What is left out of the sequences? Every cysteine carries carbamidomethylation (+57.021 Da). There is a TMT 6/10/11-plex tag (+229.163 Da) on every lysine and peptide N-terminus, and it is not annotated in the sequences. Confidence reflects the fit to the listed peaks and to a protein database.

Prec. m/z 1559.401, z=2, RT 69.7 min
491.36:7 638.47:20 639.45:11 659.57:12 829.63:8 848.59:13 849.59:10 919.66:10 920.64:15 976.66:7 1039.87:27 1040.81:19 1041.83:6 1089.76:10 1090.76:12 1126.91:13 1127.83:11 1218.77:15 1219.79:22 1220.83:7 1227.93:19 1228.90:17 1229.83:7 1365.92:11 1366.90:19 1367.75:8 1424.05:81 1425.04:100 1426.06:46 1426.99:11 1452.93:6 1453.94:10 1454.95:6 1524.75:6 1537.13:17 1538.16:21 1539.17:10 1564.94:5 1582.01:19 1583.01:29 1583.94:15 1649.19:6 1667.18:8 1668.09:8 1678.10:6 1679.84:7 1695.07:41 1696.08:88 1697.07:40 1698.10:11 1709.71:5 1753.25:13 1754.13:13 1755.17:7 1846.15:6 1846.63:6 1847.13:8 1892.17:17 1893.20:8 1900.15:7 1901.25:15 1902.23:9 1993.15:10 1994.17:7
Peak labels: y4 at 659.57 | y6 at 829.63 | y8 at 1039.87 | y9 at 1126.91 | y10 at 1227.93 | y12 at 1424.05 | y13 at 1537.13 | y15 at 1753.25 | y16 at 1900.15 | b2 at 491.36 | b3 at 638.47 | b5 at 848.59 | b6 at 919.66 | b7 at 976.66 | b8 at 1089.76 | b9 at 1218.77 | b10 at 1365.92 | b11 at 1452.93 | b12 at 1582.01 | b13 at 1695.07 | y14-NH3 at 1649.19 | b12-NH3 at 1564.94 | b13-NH3 at 1678.10 | b3 13C at 639.45 | y8 13C at 1040.81 | y9 13C at 1127.83 | y10 13C at 1228.90 | y15 13C at 1754.13
Candidate sequences:
* NFFPIAGLEFSELPVTSPLGIAVIK (near certain)
Modified residues: only the fixed ones; Formula: C144[13C]8H239N29[15N]2O38; Theoretical neutral mass: 3116.7931 Da; Intensity explained: 42%; Cleavages seen: 16 of 24; Species: Mus musculus; Measured neutral mass: 3116.787 Da; Order not fixed by the main ion series: N1-F2, P4-I5, P14-V15, P18-L19, G20-I21, A22-K25

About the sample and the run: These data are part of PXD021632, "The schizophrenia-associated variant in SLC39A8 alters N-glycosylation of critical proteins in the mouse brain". This one is from Mus musculus. The study asks whether the schizophrenia-associated A391T variant of the manganese transporter SLC39A8 changes protein N-glycosylation in the brain, using homozygous knock-in mice compared with wild type. Cortex N-glycopeptides from several mice were enriched, TMT-labelled, pooled and fractionated by high-pH reversed phase. These runs are fractions of one multiplexed pool. Experimental condition: material: cerebral cortex; time: adult; extract: N-glycopeptides (HILIC and multi-lectin enrichment, PNGase F deglycosylated); fraction: 15. Protease used: trypsin. Tandem mass spectra were obtained on Orbitrap Fusion Lumos by means of CID fragmentation. MS2 resolution: low (0.5 m/z tolerance).